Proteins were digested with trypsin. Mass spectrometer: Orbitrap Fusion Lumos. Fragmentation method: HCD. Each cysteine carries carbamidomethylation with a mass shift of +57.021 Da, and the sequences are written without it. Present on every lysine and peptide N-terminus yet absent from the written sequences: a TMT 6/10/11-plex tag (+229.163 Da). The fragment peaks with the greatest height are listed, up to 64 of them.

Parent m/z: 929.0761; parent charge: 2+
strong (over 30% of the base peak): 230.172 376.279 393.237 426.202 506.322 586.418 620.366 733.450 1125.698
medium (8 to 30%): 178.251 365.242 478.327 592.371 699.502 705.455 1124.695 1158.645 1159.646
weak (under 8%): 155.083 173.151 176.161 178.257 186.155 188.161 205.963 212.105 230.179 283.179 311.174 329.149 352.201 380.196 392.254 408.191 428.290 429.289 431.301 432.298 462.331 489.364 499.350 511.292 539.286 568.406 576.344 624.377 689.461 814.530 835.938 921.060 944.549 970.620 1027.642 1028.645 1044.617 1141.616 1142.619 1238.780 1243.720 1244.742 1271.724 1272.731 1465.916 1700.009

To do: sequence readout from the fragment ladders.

Precursor m/z = 929.0761, charge = 2+, neutral mass = 1856.138 Da.

Reading from the C-terminal end, the y series starts at water plus a proton (19.018):
y1 376.279: +357.261 = K(+229.16)
y2 489.364: +113.085 = L/I
y3 586.418: +97.054 = P
y4 699.502: +113.084 = L/I
y5 814.530: +115.028 = D
y? 970.620: +156.090 = possibly R, or G + V
y? 1027.642: +57.022 = G
y? 1124.695: +97.053 = P
What remains between the final y ion and the whole peptide (MH+)? 732.45 = a stretch of undetermined residues

With a proton (1.007) as the starting point, the b ladder from the N-terminus reads:
b1 393.237: +392.230 = Y with the terminal +229.16
b2 506.322: +113.085 = L/I
b3 620.366: +114.044 = N
b4 733.450: +113.084 = L/I
b? 944.549: +211.099 = possibly N + P
b? 1158.645: +214.096 = possibly D + V
b? 1271.724: +113.079 = L/I
Remaining mass between the last b ion and MH+ - H2O: 567.41 = a stretch of undetermined residues

Given the precursor mass, the b ion at 944.549 and the y ion at 970.620 break bonds that are 57.02 apart: G
Given the precursor mass, the b ion at 944.549 and the y ion at 814.530 break bonds that are 99.07 apart: V

Match: YLNLPGGVDIPLK, calculated mass 1856.118 Da. These steps cannot tell L from I.

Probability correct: 0.99
Identified fragments: 376.279: y1 | 489.364: y2 | 586.418: y3 | 699.502: y4 | 814.530: y5 | 970.620: y7 | 1027.642: y8 | 1124.695: y9 | 393.237: b1 | 506.322: b2 | 620.366: b3 | 733.450: b4 | 944.549: b7 | 1158.645: b9 | 1271.724: b10 | 568.406: y3-H2O | 1141.616: b9-NH3 | 365.242: a1 | 478.327: a2 | 592.371: a3 | 705.455: a4 | 155.083: int PG | 212.105: int PGG | 311.174: int PGGV | 329.149: int GGVD | 426.202: int PGGVD | 539.286: int PGGVDI | 230.172: whole tag | 1125.698: y9 13C | 1159.646: b9 13C